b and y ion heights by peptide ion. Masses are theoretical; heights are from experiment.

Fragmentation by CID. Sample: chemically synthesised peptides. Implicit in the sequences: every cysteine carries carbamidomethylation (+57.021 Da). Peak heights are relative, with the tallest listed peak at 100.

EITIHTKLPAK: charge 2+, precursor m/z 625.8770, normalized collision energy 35
218.1499=5 y2
243.1339=5 b2
278.6945=1 y5++
297.6659=13 b5++
315.2027=63 y3
344.1816=13 b3
397.7478=25 y7++
412.2372=1 b7++
428.2867=32 y4
454.2898=12 y8++
457.2657=3 b4
468.7793=2 b8++
504.8137=55 y9++
517.3057=4 b9++
552.8242=24 b10++
556.3817=21 y5
561.3557=22 y10++
594.3246=41 b5
657.4294=57 y6
695.3723=14 b6
794.4883=100 y7
823.4672=20 b7
907.5724=19 y8
936.5513=52 b8
1008.6201=24 y9
1033.6040=1 b9
1104.6411=23 b10
1121.7041=3 y10

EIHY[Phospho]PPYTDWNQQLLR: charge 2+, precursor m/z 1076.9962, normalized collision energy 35
380.1928=4 b3
529.3456=2 y4
623.2225=17 b4
657.4042=2 y5
765.8886=7 y12++
771.4471=3 y6
887.4034=7 y13++
955.9329=15 y14++
957.5265=19 y7
980.3914=2 b7
989.9404=1 b15++
1012.4749=9 y15++
1173.6011=6 y9
1196.4659=4 b9
1336.6644=2 y10
1433.7172=3 y11
1530.7699=100 y12
1773.7996=5 y13
1978.8735=2 b15

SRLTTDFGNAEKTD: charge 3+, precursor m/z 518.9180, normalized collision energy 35
235.0925=17 y2
244.1404=2 b2
282.1372=4 y5++
337.6770=11 b6++
339.1587=30 y6++
357.2245=2 b3
363.1874=25 y3
367.6694=18 y7++
411.2112=58 b7++
439.7220=42 b8++
441.2036=40 y8++
458.2722=11 b4
492.2300=100 y4
496.7434=57 b9++
498.7171=13 y9++
532.2620=58 b10++
549.2409=4 y10++
559.3198=8 b5
563.2672=84 y5
596.7833=13 b11++
656.3068=8 y12++
660.8307=40 b12++
674.3468=43 b6
677.3101=37 y6
711.3546=53 b13++
734.3315=26 y7
821.4152=27 b7
878.4366=25 b8
881.4000=3 y8
992.4796=3 b9
1192.5593=4 b11

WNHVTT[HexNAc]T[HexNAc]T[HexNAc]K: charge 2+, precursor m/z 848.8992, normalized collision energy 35
301.1295=14 b2
438.1884=36 b3
451.2399=2 y2
537.2568=61 b4
623.7830=2 b7++
638.3045=59 b5
698.8381=100 y7++
755.3669=10 y3
755.8596=7 y8++
942.4316=3 b6
1059.4940=15 y4
1160.5416=76 y5
1246.5586=2 b7
1259.6101=15 y6
1396.6689=12 y7

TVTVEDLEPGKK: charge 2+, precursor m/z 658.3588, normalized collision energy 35
201.1234=4 b2
275.2078=1 y2
302.1711=4 b3
332.2292=2 y3
401.2395=3 b4
429.2820=44 y4
458.2427=4 y8++
507.7769=4 y9++
530.2820=3 b5
558.3246=100 y5
585.3060=3 b11++
607.8350=4 y11++
645.3090=9 b6
671.4086=14 y6
758.3931=2 b7
786.4356=19 y7
887.4357=8 b8
915.4782=37 y8
1014.5466=16 y9
1041.5099=2 b10
1115.5942=37 y10
1169.6049=2 b11

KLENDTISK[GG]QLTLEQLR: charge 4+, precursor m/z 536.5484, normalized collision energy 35
175.1190=3 y1
242.1863=1 b2
243.1396=5 b4++
273.1557=3 y4++
288.2030=6 y2
300.6530=1 b5++
329.6978=19 y5++
351.1768=22 b6++
371.2289=8 b3
380.2216=12 y6++
407.7189=14 b7++
414.9103=1 y9+++
416.2616=24 y3
424.5579=4 b10+++
436.7636=7 y7++
443.9210=11 y10+++
451.2349=9 b8++
462.2525=7 b11+++
481.6157=28 y11+++
485.2718=3 b4
495.9351=67 b12+++
500.7929=5 y8++
515.2983=9 y12+++
545.3042=58 y4
572.3038=5 b9++
576.6440=10 b14+++
591.6549=4 y14+++
600.2988=12 b5
619.3302=3 b15+++
621.8619=10 y9++
634.6691=2 y15+++
636.3331=23 b10++
657.0248=22 b16+++
658.3882=43 y5
665.3779=100 y10++
672.3638=8 y16+++
692.8752=38 b11++
701.3464=42 b6
721.9199=45 y11++
743.3990=28 b12++
759.4359=9 y6
772.4437=2 y12++
799.9410=7 b13++
814.4305=13 b7
872.5200=2 y7
901.4625=2 b8
928.4916=2 b15++

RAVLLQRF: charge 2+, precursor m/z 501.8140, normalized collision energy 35
166.0863=9 y1
228.1455=5 b2
277.1947=5 b5++
282.1686=2 y4++
322.1874=7 y2
327.2139=19 b3
419.2745=86 b7++
423.7634=14 y7++
440.2980=67 b4
450.2459=12 y3
553.3820=100 b5
563.3300=21 y4
676.4141=28 y5
681.4406=88 b6
775.4825=37 y6
837.5417=5 b7
846.5196=58 y7

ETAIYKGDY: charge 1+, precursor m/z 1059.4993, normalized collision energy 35
302.1347=1 b3
415.2187=10 b4
482.2245=58 y4
578.2820=23 b5
645.2878=89 y5
706.3770=8 b6
758.3719=19 y6
763.3985=27 b7
829.4091=15 y7
878.4254=100 b8
930.4567=15 y8

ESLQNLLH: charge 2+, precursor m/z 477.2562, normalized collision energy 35
156.0768=28 y1
217.0819=2 b2
269.1608=35 y2
312.6768=14 y5++
330.1660=2 b3
369.2189=23 y6++
382.2449=42 y3
412.7349=9 y7++
458.2245=9 b4
496.2878=100 y4
624.3464=30 y5
737.4304=7 y6
798.4356=7 b7

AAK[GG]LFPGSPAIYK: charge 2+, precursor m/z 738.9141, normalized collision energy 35
310.1761=7 y2
385.2194=22 b3
423.2602=1 y3
498.3035=32 b4
527.7877=3 b10++
584.3297=3 b11++
591.3501=9 y5
645.3719=67 b5
667.8770=32 y11++
678.3821=3 y6
703.3956=3 y12++
799.4461=2 b7
832.4564=100 y8
886.4781=6 b8
979.5247=59 y9
1054.5680=1 b10
1092.6088=33 y10
1167.6521=8 b11
1330.7155=3 b12

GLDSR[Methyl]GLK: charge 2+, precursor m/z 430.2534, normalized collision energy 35
147.1128=18 y1
171.1128=21 b2
260.1969=3 y2
286.1397=17 b3
287.6872=73 y5++
300.6586=1 b6++
317.2183=9 y3
345.2007=57 y6++
357.2007=4 b7++
373.1718=3 b4
401.7427=17 y7++
487.3351=5 y4
543.2885=14 b5
574.3671=47 y5
600.3100=7 b6
689.3940=84 y6
713.3940=100 b7

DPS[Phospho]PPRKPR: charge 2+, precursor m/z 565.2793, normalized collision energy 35
375.7403=18 y6++
459.2395=69 y7++
507.7659=100 y8++
556.3678=4 y4
750.4733=1 y6